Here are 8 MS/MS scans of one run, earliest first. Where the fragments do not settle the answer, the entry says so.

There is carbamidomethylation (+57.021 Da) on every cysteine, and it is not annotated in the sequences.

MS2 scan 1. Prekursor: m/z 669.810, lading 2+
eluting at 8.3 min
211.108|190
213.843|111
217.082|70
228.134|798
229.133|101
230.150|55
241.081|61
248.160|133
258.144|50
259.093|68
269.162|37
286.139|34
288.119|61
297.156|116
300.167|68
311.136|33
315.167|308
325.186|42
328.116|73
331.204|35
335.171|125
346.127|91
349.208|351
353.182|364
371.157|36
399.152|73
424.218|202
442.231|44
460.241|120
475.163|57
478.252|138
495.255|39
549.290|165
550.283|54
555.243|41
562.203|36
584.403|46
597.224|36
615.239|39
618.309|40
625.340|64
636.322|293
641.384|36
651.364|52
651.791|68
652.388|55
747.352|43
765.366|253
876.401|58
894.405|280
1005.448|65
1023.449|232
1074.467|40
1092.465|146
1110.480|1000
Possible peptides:
- GK(ac)SEEESAETTK at M+1, 0.99
Calculated monoisotopic mass: 1336.5994 Da | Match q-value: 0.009 | Protein: ATP-dependent RNA helicase DDX18 (DDX18, Q9NVP1) | Location: 134-145 | Taxon: Homo sapiens | Neutral mass: 1337.605 Da (M+1 peak)
Assignments: 211.108 b2-NH3; 217.082 int. SE; 228.134 b2; 230.150 y2-H2O; 241.081 int. EE-H2O; 248.160 y2; 258.144 int. K(ac)S; 259.093 int. EE; 288.119 int. ESA; 297.156 b3-H2O; 315.167 b3; 328.116 int. SEE-H2O; 346.127 int. SEE; 349.208 y3; 460.241 y4-H2O; 478.252 y4; 549.290 y5; 555.243 b5-H2O; 618.309 y6-H2O; 636.322 y6; 747.352 y7-H2O; 765.366 y7; 876.401 y8-H2O; 894.405 y8; 1023.449 y9; 1092.465 y10-H2O; 1110.480 y10

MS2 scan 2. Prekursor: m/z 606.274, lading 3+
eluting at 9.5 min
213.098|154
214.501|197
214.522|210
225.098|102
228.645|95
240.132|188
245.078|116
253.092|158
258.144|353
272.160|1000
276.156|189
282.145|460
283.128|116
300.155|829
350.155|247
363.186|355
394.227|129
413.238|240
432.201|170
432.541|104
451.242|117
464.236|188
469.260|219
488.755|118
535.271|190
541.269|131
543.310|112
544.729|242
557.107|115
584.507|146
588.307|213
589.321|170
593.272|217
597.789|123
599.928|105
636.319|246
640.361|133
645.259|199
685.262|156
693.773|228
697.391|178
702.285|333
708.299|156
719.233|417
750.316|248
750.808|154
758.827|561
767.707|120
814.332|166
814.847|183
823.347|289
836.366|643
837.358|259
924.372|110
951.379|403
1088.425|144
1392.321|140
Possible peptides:
- K(ac)ELNSNHDGADETSEK at M+1, 0.99
Calculated monoisotopic mass: 1814.7919 Da | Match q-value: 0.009 | Protein: Isoform 2 of Protein SET (SET, Q01105-2) | Location: 11-26 | Taxon: Homo sapiens | Neutral mass: 1815.800 Da (M+1 peak)
Assignments: 225.098 int. HD-CO; 245.078 int. DE; 253.092 int. HD; 258.144 y2-H2O; 272.160 a2; 276.156 y2; 282.145 b2-H2O; 283.128 b2-NH3; 300.155 b2; 363.186 y3; 413.238 b3; 464.236 y4; 544.729 y10(2+); 593.272 y5; 599.928 parent-H2O(3+); 645.259 y12(2+); 693.773 y13-NH3(2+); 702.285 y13(2+); 708.299 y6; 750.316 y14-NH3(2+); 758.827 y14(2+); 814.332 y15-H2O(2+); 814.847 y15-NH3(2+); 823.347 y15(2+); 836.366 y8; 951.379 y9

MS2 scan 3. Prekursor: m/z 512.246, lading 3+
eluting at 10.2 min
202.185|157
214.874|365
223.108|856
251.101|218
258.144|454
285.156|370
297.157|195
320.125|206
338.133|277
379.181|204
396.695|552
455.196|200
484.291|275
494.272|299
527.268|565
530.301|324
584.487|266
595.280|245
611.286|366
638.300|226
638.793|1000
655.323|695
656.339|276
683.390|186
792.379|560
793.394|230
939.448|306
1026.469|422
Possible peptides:
- SK(ac)SYSFHQSQHR at M+1, 0.99
Calculated monoisotopic mass: 1532.7120 Da | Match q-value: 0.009 | Protein: Periphilin-1 (PPHLN1, Q8NEY8) | Location: 159-170 | Taxon: Homo sapiens | Neutral mass: 1533.716 Da (M+1 peak)
Assignments: 223.108 int. SY-CO; 251.101 int. SY; 258.144 b2; 320.125 int. SYS-H2O; 338.133 int. SYS; 396.695 y6(2+); 527.268 y4; 595.280 b5; 638.300 y5-NH3; 638.793 y10(2+); 655.323 y5; 792.379 y6; 939.448 y7; 1026.469 y8

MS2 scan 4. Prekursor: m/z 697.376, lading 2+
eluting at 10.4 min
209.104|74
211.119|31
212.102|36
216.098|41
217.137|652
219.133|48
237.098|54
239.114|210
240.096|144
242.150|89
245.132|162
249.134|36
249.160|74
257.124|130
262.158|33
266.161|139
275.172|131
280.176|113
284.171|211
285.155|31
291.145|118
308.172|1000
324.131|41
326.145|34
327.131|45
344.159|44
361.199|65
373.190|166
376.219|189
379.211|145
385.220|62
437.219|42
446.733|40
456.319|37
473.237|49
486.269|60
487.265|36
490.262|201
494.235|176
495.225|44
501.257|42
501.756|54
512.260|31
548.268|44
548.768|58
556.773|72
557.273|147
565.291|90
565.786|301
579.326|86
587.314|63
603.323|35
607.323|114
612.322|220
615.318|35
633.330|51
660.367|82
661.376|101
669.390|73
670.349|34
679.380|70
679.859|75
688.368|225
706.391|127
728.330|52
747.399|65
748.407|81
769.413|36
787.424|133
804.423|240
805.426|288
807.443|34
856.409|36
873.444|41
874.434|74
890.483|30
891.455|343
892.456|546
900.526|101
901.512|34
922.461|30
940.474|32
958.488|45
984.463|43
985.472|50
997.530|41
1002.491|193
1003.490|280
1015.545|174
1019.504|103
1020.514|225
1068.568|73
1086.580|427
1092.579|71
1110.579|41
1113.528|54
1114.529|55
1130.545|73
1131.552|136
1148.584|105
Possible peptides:
- K(ac)HADIVTTTTHK, 0.99
Calculated monoisotopic mass: 1392.7361 Da | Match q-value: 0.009 | Protein: Serine hydroxymethyltransferase, mitochondrial (SHMT2, P34897) | Location: 269-280 | Taxon: Homo sapiens | Neutral mass: 1392.737 Da
Assignments: 266.161 y2-H2O; 280.176 a2; 284.171 y2; 291.145 b2-NH3; 308.172 b2; 324.131 int. HAD; 361.199 b3-H2O; 379.211 b3; 385.220 y3; 486.269 y4; 494.235 b4; 579.326 a5; 587.314 y5; 603.323 y11-H2O(2+); 607.323 b5; 612.322 y11(2+); 615.318 b11-H2O(2+); 670.349 y6-H2O; 688.368 y6; 706.391 b6; 769.413 y7-H2O; 787.424 y7; 807.443 b7; 890.483 b8-H2O; 891.455 b8-NH3; 900.526 y8; 997.530 y9-H2O; 1015.545 y9; 1068.568 y10-H2O; 1086.580 y10; 1092.579 b10-H2O; 1110.579 b10

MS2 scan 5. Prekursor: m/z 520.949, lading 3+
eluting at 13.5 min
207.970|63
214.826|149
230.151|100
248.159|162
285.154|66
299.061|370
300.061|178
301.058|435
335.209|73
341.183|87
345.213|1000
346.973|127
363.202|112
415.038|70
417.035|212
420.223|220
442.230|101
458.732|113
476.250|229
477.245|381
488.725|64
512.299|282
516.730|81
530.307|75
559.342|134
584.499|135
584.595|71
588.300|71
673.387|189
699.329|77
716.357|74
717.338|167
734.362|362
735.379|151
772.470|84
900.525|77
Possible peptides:
- KTETQEK(ac)NTLPTK at M+1, 0.99
Calculated monoisotopic mass: 1558.8203 Da | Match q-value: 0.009 | Protein: Thymosin beta-10 (TMSB10, P63313) | Location: 20-32 | Taxon: Homo sapiens | Neutral mass: 1559.825 Da (M+1 peak)
Assignments: 230.151 b2; 248.159 y2; 341.183 b3-H2O; 345.213 y3; 442.230 b4-H2O; 559.342 y5; 588.300 b5; 673.387 y6; 699.329 b6-H2O; 716.357 y12(2+); 717.338 b6

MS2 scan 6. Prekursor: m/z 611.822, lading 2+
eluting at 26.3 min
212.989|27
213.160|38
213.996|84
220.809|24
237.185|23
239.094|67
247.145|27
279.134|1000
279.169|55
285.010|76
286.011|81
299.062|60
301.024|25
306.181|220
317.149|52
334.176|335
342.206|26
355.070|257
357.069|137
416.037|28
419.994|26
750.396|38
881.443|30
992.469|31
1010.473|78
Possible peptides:
- IVEMSASK(lac)TGK, 0.35
- IVEMSASKTGK(lac), 0.05
- something else, 0.60
The doubt is over which residue is modified.
Neutral mass: 1221.629 Da
Assignments, taking the likeliest candidate: 213.160 b2; 342.206 b3; 750.396 y7; 881.443 y8; 992.469 y9-H2O; 1010.473 y9

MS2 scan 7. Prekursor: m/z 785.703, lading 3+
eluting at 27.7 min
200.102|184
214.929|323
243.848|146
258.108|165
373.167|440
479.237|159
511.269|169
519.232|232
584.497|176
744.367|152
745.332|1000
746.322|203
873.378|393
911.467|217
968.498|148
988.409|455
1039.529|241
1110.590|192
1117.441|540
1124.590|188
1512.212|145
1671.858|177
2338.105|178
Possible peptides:
- K(ac)PEESLGKGAAQEN(deam)GAPECSPR, 0.90
Calculated monoisotopic mass: 2354.0809 Da | Protein: Protein Jade-1 (JADE1, Q6IE81) | Location: 373-394 | Taxon: Homo sapiens | Neutral mass: 2354.087 Da
Assignments: 200.102 int. AQ; 258.108 int. QE; 373.167 y6(2+); 511.269 b10-H2O(2+); 519.232 y4; 745.332 y6; 873.378 y8; 911.467 b8; 968.498 b9; 988.409 y9; 1039.529 b10; 1110.590 b11; 1117.441 y10

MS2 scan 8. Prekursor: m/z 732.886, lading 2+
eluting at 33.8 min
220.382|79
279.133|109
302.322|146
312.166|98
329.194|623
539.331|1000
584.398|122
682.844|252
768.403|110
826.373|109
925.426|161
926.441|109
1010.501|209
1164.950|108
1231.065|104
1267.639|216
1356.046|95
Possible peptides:
- VPSK(ac)NQNDPLPGR at M+1, 0.99
Calculated monoisotopic mass: 1462.7528 Da | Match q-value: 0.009 | Protein: Cold shock domain-containing protein E1 (CSDE1, O75534) | Location: 274-286 | Taxon: Homo sapiens | Neutral mass: 1463.757 Da (M+1 peak)
Assignments: 312.166 y3-NH3; 329.194 y3; 539.331 y5; 682.844 y12(2+); 768.403 y7; 925.426 b8; 1010.501 y9; 1267.639 y11

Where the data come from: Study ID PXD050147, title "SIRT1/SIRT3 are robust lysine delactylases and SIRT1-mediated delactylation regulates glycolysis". Sample from Homo sapiens. The study asks whether the sirtuins SIRT1 and SIRT3 remove lysine lactylation (Kla) and which proteins they target. Proteins from wild-type, SIRT1 knockout and SIRT3 knockout HepG2 cells were digested, and lactylated or acetylated peptides were enriched with pan-specific antibodies and quantified. Recorded for this sample: strain: HepG2; material: cells; health: hepatoblastoma; genotype: wild type; extract: lysine acetylation peptide enrichment (pan anti-Kac). Digested with trypsin. MS/MS on Q Exactive HF, fragmentation by HCD.